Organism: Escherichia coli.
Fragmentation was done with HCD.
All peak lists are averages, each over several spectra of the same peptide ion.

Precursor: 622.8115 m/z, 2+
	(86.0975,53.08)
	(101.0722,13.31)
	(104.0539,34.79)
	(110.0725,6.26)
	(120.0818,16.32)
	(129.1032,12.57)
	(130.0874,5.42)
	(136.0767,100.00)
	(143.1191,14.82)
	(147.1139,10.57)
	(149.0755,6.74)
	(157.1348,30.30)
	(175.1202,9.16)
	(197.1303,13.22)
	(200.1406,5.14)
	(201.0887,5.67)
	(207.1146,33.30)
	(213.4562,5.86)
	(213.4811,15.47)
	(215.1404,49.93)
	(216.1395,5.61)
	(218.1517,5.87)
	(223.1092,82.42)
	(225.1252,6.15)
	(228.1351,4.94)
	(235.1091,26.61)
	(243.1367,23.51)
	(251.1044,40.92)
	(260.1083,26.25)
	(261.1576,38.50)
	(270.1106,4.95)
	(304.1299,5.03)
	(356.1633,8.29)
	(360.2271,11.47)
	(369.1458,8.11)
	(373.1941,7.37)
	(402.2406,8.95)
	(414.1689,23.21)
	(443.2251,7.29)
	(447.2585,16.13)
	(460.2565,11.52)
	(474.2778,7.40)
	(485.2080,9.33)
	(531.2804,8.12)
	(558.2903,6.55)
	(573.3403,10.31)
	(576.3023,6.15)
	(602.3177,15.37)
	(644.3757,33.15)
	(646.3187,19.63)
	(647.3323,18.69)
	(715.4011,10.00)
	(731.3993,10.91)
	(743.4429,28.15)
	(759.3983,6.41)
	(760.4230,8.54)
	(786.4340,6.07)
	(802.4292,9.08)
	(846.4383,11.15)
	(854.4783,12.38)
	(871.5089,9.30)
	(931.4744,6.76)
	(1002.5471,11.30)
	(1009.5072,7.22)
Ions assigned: 261.1576 (y2), 360.2271 (y3), 447.2585 (y4), 576.3023 (y5), 760.4230 (y7), 251.1044 (b2), 414.1689 (b3), 485.2080 (b4), 558.2903 (y5-18), 223.1092 (a2), 86.0975 (immonium L/I), 136.0767 (immonium Y)
Leading candidate: SYYALAESVKN
Conf.: 0.99
Molecular formula: C56H85N13O19; Calculated monoisotopic mass: 1243.6085 Da; Intensity explained: 36%; Order not shown by the fragments: S1-Y2, L5-A6, K10-N11